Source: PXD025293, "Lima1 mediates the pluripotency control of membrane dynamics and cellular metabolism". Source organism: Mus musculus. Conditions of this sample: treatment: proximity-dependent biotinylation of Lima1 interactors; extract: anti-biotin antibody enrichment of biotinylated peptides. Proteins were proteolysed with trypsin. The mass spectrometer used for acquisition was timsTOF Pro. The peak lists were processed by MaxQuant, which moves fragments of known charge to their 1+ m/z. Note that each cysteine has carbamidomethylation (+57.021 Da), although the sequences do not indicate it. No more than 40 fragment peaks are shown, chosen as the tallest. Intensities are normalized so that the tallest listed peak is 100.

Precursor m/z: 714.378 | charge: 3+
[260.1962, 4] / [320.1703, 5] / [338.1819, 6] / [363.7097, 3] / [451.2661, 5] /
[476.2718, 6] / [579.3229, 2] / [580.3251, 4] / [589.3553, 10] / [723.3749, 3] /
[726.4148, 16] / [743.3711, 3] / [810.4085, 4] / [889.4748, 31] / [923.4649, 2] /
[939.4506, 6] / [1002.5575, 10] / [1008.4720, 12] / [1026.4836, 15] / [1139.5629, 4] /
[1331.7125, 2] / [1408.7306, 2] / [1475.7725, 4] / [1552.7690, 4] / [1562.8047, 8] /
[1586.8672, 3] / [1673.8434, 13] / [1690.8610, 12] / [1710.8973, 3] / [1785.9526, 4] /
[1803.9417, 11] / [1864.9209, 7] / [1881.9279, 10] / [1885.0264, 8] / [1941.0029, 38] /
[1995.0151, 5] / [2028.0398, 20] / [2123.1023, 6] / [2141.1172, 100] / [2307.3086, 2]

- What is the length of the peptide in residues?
  It has 19 residues.

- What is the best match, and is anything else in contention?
  ISHLQSGSESLLYHLSELK
Estimated confidence: 0.99

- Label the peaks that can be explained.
  prec 2141.1172; y17 1941.0029; y7 889.4748; y18 2028.0398; y6 726.4148; b10 1026.4836; y15-NH3 1673.8434; b10-H2O 1008.4720; y15 1690.8610; y16 1803.9417; y5 589.3553; b17 1881.9279; y8 1002.5575; y14 1562.8047; y4 476.2718; b9 939.4506; b3 338.1819; b4 451.2661; b18 1995.0151; b3-H2O 320.1703; b8 810.4085; y13 1475.7725; b14 1552.7690; b11 1139.5629; y2 260.1962; b7 723.3749; y6++ 363.7097; b5 579.3229; y11 1331.7125

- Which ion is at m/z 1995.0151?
  At m/z 1995.0151 the ion is b18, which denotes the first 18 residues (ISHLQSGSESLLYHLSEL), charge 1+.

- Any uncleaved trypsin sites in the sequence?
  Count: 0.

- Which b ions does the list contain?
  b3, b4, b5, b7, b8, b9, b10, b11, b14, b17 and b18.

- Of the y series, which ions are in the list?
  y2, y4, y5, y6, y7, y8, y11, y13, y14, y15, y16, y17 and y18.